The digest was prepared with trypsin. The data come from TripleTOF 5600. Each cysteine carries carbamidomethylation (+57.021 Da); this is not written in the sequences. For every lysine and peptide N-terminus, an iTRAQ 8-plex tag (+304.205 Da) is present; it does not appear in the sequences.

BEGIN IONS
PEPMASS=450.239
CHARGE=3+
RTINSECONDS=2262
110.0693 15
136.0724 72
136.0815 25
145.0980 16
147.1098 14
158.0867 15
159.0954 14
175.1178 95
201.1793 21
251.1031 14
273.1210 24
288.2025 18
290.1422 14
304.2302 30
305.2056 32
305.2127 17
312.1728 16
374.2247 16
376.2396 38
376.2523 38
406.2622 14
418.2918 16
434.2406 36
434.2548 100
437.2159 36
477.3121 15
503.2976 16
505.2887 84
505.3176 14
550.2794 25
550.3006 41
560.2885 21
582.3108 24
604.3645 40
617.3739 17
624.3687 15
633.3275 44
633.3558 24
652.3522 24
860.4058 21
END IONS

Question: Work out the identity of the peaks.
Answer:
- b1, 434.25
- y1, 175.12
- b2, 505.29
- y5-CH4SO, 633.33
- y4, 550.30
- y3, 437.22
- y2-NH3, 273.12
- b3, 652.35
- cleaved tag, 305.21
- a3, 624.37
- y2, 290.14
- a1, 406.26

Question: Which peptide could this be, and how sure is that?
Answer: EAFM[Oxidation]LFDR
Certainty: very likely

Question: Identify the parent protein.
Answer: Myosin light chain 3 (MYL3, A0ABI8AJM9), residues 66 to 73.

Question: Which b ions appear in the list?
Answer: b1, b2 and b3.

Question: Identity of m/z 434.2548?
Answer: m/z 434.2548 = b1; the first residue (E), charge 1+.